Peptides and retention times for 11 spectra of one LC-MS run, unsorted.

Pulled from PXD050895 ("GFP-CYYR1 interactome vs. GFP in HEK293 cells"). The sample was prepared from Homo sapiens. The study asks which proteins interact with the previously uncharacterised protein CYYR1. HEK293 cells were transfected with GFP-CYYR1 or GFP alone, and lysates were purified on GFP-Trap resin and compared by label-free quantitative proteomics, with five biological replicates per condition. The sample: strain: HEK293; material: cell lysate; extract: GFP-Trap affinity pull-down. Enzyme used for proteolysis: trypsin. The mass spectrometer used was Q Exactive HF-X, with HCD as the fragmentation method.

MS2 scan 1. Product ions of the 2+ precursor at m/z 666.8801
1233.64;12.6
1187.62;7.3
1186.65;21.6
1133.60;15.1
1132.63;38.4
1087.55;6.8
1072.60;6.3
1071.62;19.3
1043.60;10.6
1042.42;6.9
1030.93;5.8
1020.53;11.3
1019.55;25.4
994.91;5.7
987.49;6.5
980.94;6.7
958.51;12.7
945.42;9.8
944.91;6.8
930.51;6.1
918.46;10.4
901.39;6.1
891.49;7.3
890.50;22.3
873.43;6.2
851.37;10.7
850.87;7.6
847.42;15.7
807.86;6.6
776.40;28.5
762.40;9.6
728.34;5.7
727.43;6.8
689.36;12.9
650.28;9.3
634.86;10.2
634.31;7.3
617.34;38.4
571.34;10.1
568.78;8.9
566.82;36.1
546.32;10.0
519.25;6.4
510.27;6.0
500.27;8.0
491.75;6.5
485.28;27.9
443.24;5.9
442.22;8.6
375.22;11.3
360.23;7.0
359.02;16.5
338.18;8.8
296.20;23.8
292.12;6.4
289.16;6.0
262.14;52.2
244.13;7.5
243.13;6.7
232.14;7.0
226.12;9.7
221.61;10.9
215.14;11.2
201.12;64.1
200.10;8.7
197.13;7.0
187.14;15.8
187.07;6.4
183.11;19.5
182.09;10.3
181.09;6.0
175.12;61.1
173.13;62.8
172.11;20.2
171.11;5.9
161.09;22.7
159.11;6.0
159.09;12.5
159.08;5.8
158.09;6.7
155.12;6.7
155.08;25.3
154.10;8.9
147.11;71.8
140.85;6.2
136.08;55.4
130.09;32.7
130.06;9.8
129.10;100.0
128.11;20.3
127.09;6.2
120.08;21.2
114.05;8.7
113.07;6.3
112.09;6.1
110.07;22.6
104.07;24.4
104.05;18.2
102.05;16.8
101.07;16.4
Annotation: y1 +K (147.11), y2 +D (262.14), y3 +I (375.22), y5 +PV (571.34), y7 +YR (890.50), y8 +E (1019.55), y8++ (510.27), y9 +L (1132.63), y9++ (566.82), y10++ +T (617.34), b2 +VT (201.12), b4 +LE (443.24), b6 +YR (762.40), b9 +PVI (1071.62), b10 +D (1186.65), y1-H2O (129.10), y1-NH3 (130.09), y2-H2O (244.13), b2-H2O (183.11), b3-H2O (296.20), a2 (173.13), imm(E) (102.05), imm(R-NH3) (112.09), imm(Y) (136.08)
Call: VTLEYRPVIDK (0.99)
Recorded at 44.8 min

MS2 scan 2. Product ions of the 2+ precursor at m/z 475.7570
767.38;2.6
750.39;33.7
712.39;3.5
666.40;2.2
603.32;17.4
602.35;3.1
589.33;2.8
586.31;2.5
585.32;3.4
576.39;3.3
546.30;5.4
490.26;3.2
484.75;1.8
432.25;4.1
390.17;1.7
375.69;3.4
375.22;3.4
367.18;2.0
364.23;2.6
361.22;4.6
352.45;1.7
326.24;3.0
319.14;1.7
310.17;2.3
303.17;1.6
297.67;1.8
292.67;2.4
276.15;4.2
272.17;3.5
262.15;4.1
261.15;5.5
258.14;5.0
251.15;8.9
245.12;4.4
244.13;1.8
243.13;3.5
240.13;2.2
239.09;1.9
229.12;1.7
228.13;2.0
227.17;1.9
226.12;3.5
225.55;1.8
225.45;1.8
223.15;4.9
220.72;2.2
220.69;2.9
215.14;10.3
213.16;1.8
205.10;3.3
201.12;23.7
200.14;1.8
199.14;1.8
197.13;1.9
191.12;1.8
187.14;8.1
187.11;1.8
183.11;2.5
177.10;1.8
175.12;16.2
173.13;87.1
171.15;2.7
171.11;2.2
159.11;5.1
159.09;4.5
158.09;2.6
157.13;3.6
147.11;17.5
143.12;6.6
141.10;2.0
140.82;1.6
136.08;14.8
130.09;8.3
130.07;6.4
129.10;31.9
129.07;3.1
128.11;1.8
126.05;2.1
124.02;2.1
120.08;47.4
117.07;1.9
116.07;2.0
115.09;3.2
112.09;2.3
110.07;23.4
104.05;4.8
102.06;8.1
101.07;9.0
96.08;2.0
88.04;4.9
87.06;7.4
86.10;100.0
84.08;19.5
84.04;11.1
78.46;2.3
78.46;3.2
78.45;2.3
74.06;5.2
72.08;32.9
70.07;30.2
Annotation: y1 +R (175.12), y2 +S (262.15), y3 +V (361.22), y4 +A (432.25), y5 +N (546.30), y6 +G (603.32), y7 +F (750.39), y7++ (375.69), b2 +SI (201.12), y1-NH3 (158.09), y2-NH3 (245.12), y7-NH3++ (367.18), b2-H2O (183.11), a2 (173.13), internal-AV-CO (143.12), internal-VS-CO (159.11), internal-AV (171.11), internal-FG-CO (177.10), internal-VS (187.11), internal-FG (205.10), internal-AVS-H2O (240.13), internal-AVS (258.14), internal-FGN (319.14), imm(V) (72.08), imm(L/I) (86.10), imm(N) (87.06), imm(R-NH3) (112.09), imm(F) (120.08)
Call: SIFGNAVSR (0.99)
Recorded at 41.3 min

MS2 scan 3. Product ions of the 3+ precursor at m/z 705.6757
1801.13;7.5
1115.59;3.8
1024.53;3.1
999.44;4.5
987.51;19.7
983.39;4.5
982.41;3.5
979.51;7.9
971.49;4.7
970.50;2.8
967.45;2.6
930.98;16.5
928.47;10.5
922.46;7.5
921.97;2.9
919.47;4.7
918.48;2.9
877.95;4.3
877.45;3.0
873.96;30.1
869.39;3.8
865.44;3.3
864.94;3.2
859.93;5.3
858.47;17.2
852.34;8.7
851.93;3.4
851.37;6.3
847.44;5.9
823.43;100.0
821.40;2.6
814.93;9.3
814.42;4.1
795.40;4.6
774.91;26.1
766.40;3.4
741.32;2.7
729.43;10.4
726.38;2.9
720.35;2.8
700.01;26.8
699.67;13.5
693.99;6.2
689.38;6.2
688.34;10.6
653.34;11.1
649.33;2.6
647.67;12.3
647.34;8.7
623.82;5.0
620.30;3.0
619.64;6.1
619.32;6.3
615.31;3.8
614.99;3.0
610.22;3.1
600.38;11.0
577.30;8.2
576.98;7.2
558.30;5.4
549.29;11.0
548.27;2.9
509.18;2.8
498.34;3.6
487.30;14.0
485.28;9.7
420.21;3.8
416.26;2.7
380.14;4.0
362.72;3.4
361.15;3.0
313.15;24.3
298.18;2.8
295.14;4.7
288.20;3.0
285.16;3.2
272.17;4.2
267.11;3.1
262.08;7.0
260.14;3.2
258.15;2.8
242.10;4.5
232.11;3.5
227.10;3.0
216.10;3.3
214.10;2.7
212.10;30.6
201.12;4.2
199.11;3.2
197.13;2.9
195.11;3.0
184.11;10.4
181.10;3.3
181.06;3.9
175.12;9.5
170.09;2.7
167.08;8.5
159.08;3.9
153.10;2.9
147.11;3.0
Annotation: y1 +R (175.12), y2 +L (288.20), y3 +Q (416.26), y4 +A (487.30), y5 +I (600.38), y6 +E (729.43), y7 +E (858.47), y8 +E (987.51), y9 +K (1115.59), y9++ (558.30), y10++ +M (623.82), y11++ +E (688.34), y13++ +TL (795.40), y14++ +E (859.93), y15++ +H (928.47), b7 (869.39), y8-NH3 (970.50), y9-H2O++ (549.29), y10-NH3++ (615.31), y15-H2O++ (919.47), b2-H2O (242.10), b3-NH3 (380.14), b4-NH3 (509.18), b5-NH3 (610.22), b7-H2O (851.37), b7-NH3 (852.34), b8-H2O (982.41), b8-NH3 (983.39), a2 (232.11), parent-H2O+++ (699.67), parent-NH3+++ (700.01)
Call: QMHETLEMKEEEIAQLR (0.99)
Recorded at 48.0 min

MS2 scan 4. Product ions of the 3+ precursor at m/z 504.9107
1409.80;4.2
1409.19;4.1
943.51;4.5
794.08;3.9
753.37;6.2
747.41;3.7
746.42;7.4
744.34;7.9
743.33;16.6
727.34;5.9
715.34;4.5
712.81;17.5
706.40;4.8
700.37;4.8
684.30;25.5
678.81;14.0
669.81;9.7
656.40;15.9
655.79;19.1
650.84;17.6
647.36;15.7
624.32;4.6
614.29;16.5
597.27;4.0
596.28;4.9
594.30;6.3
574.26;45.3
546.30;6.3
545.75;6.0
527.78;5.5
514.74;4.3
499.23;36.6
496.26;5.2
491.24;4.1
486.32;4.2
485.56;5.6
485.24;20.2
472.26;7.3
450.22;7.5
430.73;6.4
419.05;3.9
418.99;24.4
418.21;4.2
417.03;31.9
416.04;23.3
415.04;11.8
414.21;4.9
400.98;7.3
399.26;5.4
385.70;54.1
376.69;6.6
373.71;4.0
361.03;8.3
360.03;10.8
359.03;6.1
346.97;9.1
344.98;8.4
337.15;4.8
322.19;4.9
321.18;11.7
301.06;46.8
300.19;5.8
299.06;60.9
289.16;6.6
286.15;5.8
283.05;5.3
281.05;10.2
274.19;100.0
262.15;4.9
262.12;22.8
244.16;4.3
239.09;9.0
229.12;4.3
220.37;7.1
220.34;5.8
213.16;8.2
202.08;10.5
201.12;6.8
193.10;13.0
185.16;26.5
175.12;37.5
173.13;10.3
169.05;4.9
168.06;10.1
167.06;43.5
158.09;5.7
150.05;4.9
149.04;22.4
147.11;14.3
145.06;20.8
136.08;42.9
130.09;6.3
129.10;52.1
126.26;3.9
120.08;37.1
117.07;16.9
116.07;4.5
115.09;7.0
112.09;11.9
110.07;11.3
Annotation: y1 +R (175.12), y2 +F (322.19), y4++ +RY (321.18), y5++ +E (385.70), y6++ +E (450.22), y10++ (678.81), b2 +RE (286.15), b3 +Q (414.21), b4 +A (485.24), b5 +E (614.29), b6 +E (743.33), b8++ +ER (514.74), b10++ +YF (669.81), y1-NH3 (158.09), y4-NH3 (624.32), y5-NH3 (753.37), y5-H2O++ (376.69), b5-NH3 (597.27), a6 (715.34), parent-NH3+++ (499.23), internal-ERYF (596.28), imm(R-NH3) (112.09), imm(F) (120.08), imm(Y) (136.08)
Call: REQAEEERYFR (0.99)
Recorded at 23.1 min

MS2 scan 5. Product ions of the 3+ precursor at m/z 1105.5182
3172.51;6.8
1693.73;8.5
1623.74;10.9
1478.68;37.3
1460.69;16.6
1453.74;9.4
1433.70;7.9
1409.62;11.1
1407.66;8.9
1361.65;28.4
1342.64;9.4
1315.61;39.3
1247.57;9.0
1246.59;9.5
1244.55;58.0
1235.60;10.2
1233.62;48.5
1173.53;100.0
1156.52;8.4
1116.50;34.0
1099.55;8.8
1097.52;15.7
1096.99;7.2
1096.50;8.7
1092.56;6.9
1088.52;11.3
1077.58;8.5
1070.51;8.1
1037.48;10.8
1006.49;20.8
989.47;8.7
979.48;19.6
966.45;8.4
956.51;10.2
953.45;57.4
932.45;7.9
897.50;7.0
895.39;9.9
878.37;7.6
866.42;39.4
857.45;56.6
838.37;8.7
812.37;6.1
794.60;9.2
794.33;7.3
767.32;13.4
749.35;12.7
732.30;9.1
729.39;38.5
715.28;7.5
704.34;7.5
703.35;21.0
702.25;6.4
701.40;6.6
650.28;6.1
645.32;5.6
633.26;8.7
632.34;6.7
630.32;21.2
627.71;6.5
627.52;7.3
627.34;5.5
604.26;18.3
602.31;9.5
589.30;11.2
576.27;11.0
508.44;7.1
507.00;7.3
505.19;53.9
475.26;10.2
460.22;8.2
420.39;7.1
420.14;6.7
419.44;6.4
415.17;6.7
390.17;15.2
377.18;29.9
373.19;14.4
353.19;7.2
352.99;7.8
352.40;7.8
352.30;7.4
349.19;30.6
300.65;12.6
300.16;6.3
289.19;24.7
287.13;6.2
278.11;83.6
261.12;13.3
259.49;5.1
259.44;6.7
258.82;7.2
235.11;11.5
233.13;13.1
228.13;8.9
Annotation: y3 +AAK (289.19), y4 +W (475.26), y5 +N (589.30), y6 +N (703.35), y7 +Y (866.42), y8 +S (953.45), y9 +Y (1116.50), y10 +G (1173.53), y11 +A (1244.55), y12 +A (1315.61), y13 +Y (1478.68), b3 +GGY (278.11), b4 +V (377.18), b7 +PQF (749.35), b10 +SGL (1006.49), b12 +VQ (1233.62), y10-NH3 (1156.52), y13-H2O (1460.69), y15-NH3++ (838.37), y19-H2O++ (1096.50), y19-NH3++ (1096.99), b10-NH3 (989.47), a4 (349.19), internal-VQ (228.13), internal-PY-CO (233.13), internal-FS (235.11), internal-PY (261.12), internal-PQF (373.19), internal-PYE (390.17), internal-NNW (415.17), internal-PQFS (460.22), internal-PYED (505.19), internal-PYEDV (604.26), internal-PQFSGL (630.32), internal-PYEDVY (767.32)
Call: GGYVPQFSGLVQPYEDVYAAGYSYNNWAAK (0.99)
Recorded at 94.6 min

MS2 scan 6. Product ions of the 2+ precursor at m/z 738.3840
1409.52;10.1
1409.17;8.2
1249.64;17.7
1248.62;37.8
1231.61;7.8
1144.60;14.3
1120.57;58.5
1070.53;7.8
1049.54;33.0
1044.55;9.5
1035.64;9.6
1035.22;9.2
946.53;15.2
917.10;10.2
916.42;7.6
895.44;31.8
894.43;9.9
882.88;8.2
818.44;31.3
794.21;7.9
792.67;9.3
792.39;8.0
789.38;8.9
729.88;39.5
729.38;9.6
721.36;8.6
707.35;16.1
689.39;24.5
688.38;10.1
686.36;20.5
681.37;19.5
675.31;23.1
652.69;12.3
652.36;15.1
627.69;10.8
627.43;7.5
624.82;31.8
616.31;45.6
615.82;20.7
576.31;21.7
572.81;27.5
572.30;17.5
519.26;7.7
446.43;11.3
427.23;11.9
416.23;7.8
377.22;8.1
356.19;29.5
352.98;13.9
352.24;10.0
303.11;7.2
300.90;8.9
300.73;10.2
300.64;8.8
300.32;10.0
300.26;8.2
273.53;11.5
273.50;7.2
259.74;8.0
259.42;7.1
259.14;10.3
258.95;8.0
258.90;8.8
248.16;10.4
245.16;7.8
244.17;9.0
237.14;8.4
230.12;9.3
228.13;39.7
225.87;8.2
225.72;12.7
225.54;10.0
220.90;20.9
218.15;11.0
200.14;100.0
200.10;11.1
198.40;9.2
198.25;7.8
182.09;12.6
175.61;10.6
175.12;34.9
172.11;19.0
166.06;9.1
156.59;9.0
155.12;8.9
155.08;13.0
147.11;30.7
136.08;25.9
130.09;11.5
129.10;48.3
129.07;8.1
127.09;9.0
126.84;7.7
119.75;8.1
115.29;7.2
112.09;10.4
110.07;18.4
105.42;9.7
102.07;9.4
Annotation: y1 +R (175.12), y3 +TT (377.22), y5 +AQ (576.31), y6 +L (689.39), y7 +E (818.44), y8 +K (946.53), y9 +C (1049.54), y10 +A (1120.57), y11 +Q (1248.62), y11++ (624.82), y12++ +I (681.37), b2 +NI (228.13), b3 +Q (356.19), b4 +A (427.23), y2-NH3 (259.14), y11-NH3 (1231.61), y11-H2O++ (615.82), y11-NH3++ (616.31), a2 (200.14), parent-H2O++ (729.38), parent-NH3++ (729.88), internal-QA-CO (172.11), internal-QA (200.10), internal-QT (230.12), internal-QAC (303.11), imm(R-NH3) (112.09)
Call: NIQACKELAQTTR (0.99)
Recorded at 31.3 min

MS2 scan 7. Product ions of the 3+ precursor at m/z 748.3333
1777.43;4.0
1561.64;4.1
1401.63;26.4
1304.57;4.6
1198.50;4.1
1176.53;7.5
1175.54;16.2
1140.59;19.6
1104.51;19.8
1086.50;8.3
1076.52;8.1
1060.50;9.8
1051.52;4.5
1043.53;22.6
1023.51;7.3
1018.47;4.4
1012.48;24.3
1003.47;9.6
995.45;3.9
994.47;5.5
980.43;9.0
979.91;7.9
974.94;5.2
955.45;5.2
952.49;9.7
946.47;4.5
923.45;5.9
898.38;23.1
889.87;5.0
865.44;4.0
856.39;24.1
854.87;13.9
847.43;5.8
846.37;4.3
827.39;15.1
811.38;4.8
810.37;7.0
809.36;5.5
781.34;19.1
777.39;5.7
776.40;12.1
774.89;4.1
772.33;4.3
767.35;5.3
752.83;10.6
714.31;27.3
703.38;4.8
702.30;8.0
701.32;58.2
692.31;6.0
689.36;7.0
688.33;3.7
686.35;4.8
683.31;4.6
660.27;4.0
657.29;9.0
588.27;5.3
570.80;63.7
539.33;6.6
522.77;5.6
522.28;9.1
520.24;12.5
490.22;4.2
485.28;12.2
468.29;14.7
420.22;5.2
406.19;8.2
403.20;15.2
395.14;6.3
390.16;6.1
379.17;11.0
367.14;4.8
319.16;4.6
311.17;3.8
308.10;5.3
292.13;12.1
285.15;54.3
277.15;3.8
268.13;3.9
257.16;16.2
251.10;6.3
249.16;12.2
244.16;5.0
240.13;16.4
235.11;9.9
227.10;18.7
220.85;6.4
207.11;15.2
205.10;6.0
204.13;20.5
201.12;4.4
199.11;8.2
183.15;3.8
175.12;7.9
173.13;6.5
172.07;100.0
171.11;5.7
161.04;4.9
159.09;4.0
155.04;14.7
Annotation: y2 +GK (204.13), y3 +D (319.16), y4 +S (406.19), y5 +N (520.24), y6 +H (657.29), y7 +G (714.31), y8 +L (827.39), y9 +Q (955.45), y10 +G (1012.48), y11 +Y (1175.54), y11++ (588.27), y12 +E (1304.57), y13 +P (1401.63), y13++ (701.32), y14++ +C (752.83), y15++ +G (781.34), y16++ +F (854.87), y17++ +S (898.38), y18++ +Y (979.91), b2 +GN (172.07), b3 +L (285.15), y8-NH3 (810.37), y10-H2O (994.47), y10-NH3 (995.45), y13-H2O++ (692.31), y15-H2O++ (772.33), y17-NH3++ (889.87), b2-NH3 (155.04), b3-NH3 (268.13), a3 (257.16), internal-GC (161.04), internal-LG (171.11), internal-PE-CO (199.11), internal-FG (205.10), internal-SF-CO (207.11), internal-PE (227.10), internal-SF (235.11), internal-LY-CO (249.16), internal-YS (251.10), internal-LY (277.15), internal-SFG (292.13), internal-FGC (308.10), internal-PEY (390.16), internal-SFGC (395.14), internal-PEYGQL (688.33)
Call: GNLYSFGCPEYGQLGHNSDGK (0.99)
Probable co-eluting peptide: AAREECPVFTPPGGETLDQVK (3+), giving b6 (660.27), b8 (856.39), b9 (1003.47), y10 (1043.53), b10 (1104.51), y11 (1140.59)
Recorded at 58.7 min

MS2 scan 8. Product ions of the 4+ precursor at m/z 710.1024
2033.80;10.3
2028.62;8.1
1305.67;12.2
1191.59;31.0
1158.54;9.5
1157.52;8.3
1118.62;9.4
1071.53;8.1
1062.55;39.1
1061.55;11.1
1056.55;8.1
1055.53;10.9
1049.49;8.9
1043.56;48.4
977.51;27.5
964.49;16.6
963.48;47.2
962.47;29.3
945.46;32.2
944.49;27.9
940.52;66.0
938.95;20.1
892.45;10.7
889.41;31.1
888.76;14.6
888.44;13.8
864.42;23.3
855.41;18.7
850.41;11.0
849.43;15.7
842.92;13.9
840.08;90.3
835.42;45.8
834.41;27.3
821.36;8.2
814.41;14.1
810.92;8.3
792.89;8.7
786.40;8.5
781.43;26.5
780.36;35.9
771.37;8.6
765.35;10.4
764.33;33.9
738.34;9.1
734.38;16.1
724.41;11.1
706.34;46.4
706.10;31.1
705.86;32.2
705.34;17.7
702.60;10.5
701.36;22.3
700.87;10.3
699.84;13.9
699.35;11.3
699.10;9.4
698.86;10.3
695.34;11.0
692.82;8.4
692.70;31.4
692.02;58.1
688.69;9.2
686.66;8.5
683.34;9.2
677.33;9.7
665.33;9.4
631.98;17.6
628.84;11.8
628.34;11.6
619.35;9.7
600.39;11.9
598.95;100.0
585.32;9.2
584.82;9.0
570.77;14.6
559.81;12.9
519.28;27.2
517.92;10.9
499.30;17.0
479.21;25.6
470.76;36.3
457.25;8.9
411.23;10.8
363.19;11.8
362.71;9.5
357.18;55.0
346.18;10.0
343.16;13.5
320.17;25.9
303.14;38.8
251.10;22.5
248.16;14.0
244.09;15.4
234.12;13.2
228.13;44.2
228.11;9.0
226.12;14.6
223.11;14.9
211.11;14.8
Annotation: y4 (499.30), y6 +PQ (724.41), y6++ (362.71), y7 +G (781.43), y8 +Y (944.49), y9 +V (1043.56), y15++ (849.43), y18+++ +GYR (692.02), y22+++ (840.08), b2 +YR (320.17), b6 (764.33), b7 +G (821.36), b9++ +YR (570.77), b13+++ (517.92), b15+++ +QD (598.95), b16+++ +V (631.98), b18+++ +YG (705.34), b20+++ +PQ (780.36), b22+++ +PQ (855.41), b23+++ +V (888.44), b2-NH3 (303.14), b15-NH3++ (889.41), b16-NH3++ (938.95), parent-NH3++++ (705.86), internal-QDV (343.16), parent-NH3++++ 13C (706.10)
Call: YRPSMEGYRAPSRQDVYGPQPQVR (0.99)
Recorded at 38.9 min

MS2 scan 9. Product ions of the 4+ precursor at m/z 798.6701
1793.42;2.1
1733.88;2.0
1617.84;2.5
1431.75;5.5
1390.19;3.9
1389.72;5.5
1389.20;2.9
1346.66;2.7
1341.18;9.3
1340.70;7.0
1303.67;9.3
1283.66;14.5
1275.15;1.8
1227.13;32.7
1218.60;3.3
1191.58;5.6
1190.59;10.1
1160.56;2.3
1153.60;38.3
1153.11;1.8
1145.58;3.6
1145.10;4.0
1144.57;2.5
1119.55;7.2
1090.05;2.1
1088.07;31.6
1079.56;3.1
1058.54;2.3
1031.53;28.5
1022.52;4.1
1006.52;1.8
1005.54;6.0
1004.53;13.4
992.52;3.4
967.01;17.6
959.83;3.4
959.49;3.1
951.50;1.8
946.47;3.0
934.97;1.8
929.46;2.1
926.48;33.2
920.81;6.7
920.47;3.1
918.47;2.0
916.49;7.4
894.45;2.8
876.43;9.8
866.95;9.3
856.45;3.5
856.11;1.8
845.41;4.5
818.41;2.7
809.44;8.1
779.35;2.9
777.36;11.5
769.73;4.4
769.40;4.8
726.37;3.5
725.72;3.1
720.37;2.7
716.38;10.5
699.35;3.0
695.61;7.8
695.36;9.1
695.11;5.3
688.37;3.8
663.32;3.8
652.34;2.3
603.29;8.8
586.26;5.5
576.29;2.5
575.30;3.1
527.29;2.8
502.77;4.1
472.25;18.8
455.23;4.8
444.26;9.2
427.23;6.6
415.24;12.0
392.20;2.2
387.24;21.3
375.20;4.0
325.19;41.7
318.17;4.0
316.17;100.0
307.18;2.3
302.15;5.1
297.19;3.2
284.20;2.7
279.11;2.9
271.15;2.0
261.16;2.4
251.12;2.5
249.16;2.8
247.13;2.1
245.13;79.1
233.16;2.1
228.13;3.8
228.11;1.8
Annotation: y4 (576.29), y5 +S (663.32), y6 +N (777.36), y7 +V (876.43), y8 +K (1004.53), y8++ (502.77), y9 +D (1119.55), y10 +A (1190.59), y11 +L (1303.67), y11++ (652.34), y12 +K (1431.75), y12++ (716.38), y14 +SV (1617.84), y14++ (809.44), y15++ +D (866.95), y16++ +V (916.49), y17++ +T (967.01), y18++ +E (1031.53), y19++ +L (1088.07), y19+++ (725.72), y20++ +M (1153.60), y20+++ (769.40), y21++ +F (1227.13), y21+++ (818.41), y22++ +L (1283.66), y22+++ (856.11), y23++ +N (1340.70), y24++ +P (1389.20), y24+++ (926.48), y25+++ +V (959.49), b2 +LM (245.13), b3 +A (316.17), b4 +V (415.24), b27+++ (1006.52), y18-H2O++ (1022.52), y19-NH3++ (1079.56), y20-H2O++ (1144.57), y21-NH3++ (1218.60), y22-NH3++ (1275.15), b18-H2O++ (992.52), a4 (387.24), internal-NL (228.13), internal-LF-CO (233.16), internal-FM-CO (251.12), internal-LF (261.16), internal-FM (279.11), internal-MAV (302.15), internal-PNL (325.19), internal-NLF (375.20), internal-LFM (392.20), internal-PNLF (472.25), internal-PNLFM (603.29), y22+++ 13C (856.45)
Call: LMAVPNLFMLETVDSVKLADKVNSSWQR (0.99)
Recorded at 92.2 min

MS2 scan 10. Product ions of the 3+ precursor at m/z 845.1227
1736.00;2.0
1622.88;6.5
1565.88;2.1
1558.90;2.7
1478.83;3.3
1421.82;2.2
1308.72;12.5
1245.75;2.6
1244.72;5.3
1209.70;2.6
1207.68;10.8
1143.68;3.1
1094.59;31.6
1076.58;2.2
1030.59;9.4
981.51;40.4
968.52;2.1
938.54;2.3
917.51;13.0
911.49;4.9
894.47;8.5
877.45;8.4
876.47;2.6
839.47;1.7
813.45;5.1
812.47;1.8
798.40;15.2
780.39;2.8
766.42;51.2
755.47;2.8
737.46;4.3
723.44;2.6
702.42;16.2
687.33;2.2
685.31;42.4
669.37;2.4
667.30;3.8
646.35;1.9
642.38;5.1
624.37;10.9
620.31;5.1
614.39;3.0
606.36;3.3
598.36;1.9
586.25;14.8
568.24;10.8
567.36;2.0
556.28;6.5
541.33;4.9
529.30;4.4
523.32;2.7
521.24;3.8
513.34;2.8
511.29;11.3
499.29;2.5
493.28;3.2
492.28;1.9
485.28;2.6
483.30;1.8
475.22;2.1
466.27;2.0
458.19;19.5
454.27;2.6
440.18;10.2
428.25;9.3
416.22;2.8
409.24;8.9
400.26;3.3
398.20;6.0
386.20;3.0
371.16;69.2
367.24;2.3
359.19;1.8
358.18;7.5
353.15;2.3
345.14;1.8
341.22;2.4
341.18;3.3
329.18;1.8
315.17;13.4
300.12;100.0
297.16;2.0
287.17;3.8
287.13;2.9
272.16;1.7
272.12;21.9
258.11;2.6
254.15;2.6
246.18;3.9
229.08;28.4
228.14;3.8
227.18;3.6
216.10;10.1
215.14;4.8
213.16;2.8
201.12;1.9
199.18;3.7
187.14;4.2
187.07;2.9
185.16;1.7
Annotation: y2 +VK (246.18), y3 +Y (409.24), y4 +M(+15.99) (556.28), y6 +PL (766.42), y7 +Q (894.47), y8 +S (981.51), y9 +L (1094.59), y10 +I (1207.68), y11 +T (1308.72), y12 +L (1421.82), y13 +G (1478.83), y15 +GS (1622.88), b2 +(+42.01)-AD (229.08), b3 +A (300.12), b4 +A (371.16), b5 +S (458.19), b6 +Q (586.25), b7 +V (685.31), b8 +L (798.40), b9 +L (911.49), y4-CH4SO (492.28), y6-CH4SO (702.42), y7-NH3 (877.45), y8-CH4SO (917.51), y9-CH4SO (1030.59), y9-H2O (1076.58), y10-CH4SO (1143.68), y11-CH4SO (1244.72), y11-NH3++ (646.35), b4-H2O (353.15), b5-H2O (440.18), b6-H2O (568.24), b8-H2O (780.39), a3 (272.12), internal-VL-CO (185.16), internal-DA (187.07), internal-LT-CO (187.14), internal-LL-CO (199.18), internal-LS (201.12), internal-VL (213.16), internal-LT (215.14), internal-SQ (216.10), internal-LL (227.18), internal-QV (228.14), internal-GLT-H2O (254.15), internal-DAA (258.11), internal-GLT (272.16), internal-ASQ (287.13), internal-SQV-H2O (297.16), internal-SQV (315.17), internal-LSQ (329.18), internal-QVL (341.22), internal-DAAS (345.14), internal-PLM(+15.99) (358.18), internal-ASQV (386.20), internal-SQVL (428.25), internal-PLM(+15.99)Y (521.24), internal-PLM(+15.99)YV (620.31)
Call: (+42.01)-ADAASQVLLGSGLTILSQPLM(+15.99)YVK (0.99)
Recorded at 106.1 min

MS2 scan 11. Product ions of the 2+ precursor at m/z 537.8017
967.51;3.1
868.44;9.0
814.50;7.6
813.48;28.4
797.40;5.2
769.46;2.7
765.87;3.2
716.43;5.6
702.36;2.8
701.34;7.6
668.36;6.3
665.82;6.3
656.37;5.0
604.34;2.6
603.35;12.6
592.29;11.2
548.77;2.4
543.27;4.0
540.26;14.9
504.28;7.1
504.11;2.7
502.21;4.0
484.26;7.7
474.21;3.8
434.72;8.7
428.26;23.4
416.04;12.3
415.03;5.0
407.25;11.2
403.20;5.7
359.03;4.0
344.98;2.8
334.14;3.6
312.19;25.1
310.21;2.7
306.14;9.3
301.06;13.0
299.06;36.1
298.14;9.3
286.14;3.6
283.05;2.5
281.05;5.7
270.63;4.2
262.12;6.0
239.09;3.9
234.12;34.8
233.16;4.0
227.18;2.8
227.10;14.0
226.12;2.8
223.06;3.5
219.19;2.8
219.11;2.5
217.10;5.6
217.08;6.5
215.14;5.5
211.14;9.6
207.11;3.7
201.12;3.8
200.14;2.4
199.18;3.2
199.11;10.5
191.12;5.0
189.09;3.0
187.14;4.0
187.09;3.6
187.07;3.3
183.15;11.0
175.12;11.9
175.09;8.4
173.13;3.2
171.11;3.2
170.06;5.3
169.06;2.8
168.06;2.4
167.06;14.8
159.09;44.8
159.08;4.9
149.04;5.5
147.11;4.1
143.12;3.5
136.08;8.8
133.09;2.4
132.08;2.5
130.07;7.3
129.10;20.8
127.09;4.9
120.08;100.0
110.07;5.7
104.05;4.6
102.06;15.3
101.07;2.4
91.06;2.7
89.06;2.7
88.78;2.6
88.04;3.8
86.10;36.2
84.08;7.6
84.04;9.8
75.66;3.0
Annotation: y1 +R (175.12), y4 +ISE (504.28), y5 +V (603.35), y6 +L (716.43), y7 +P (813.48), y7++ (407.25), b2 +NF (262.12), a2 (234.12), internal-PLV (310.21), imm(E-H2O) (84.04), imm(L/I) (86.10), imm(E) (102.06), imm(F) (120.08)
Call: NFPLVISER (0.98)
Probable co-eluting peptide: EGFWPEAFSEVAEKHNNR (4+), giving b2 (187.07), y3 (403.20), y4 (540.26), y5 (668.36), y6 (797.40), y7 (868.44), y8 (967.51)
Recorded at 60.9 min